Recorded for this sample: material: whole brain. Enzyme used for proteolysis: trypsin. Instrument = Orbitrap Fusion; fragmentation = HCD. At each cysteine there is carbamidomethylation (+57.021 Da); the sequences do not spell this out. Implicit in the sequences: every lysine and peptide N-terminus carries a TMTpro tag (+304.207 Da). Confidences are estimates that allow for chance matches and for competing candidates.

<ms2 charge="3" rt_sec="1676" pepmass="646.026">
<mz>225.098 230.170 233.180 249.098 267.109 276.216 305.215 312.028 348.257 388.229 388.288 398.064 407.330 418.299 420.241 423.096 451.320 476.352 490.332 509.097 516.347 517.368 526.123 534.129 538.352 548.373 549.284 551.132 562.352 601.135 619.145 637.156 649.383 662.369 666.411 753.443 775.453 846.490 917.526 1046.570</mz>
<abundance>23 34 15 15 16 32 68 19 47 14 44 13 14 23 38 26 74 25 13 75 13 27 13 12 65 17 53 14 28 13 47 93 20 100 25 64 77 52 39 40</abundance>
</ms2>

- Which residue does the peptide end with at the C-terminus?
  The residue is lysine (K).

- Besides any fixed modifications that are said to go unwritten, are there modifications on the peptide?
  No modification to report.

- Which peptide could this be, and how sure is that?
  1. DELLAAEHSQSK | 0.99

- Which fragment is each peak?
  * 225.098 = int HS
* 249.098 = int EH-H2O
* 267.109 = int EH
* 305.215 = tag ion
* 420.241 = b1
* 451.320 = y1
* 538.352 = y2
* 549.284 = b2
* 649.383 = y3-NH3
* 662.369 = b3
* 666.411 = y3
* 753.443 = y4
* 775.453 = b4
* 846.490 = b5
* 917.526 = b6
* 1046.570 = b7

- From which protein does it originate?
  Spectrin alpha chain, erythrocytic 1 (Spta1, D4A678), residues 1989 to 2000.

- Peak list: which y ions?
  y1, y2, y3 and y4.

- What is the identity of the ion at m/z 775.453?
  The peak at m/z 775.453 is assigned to b4, which represents the first 4 residues (DELL), charge 1+.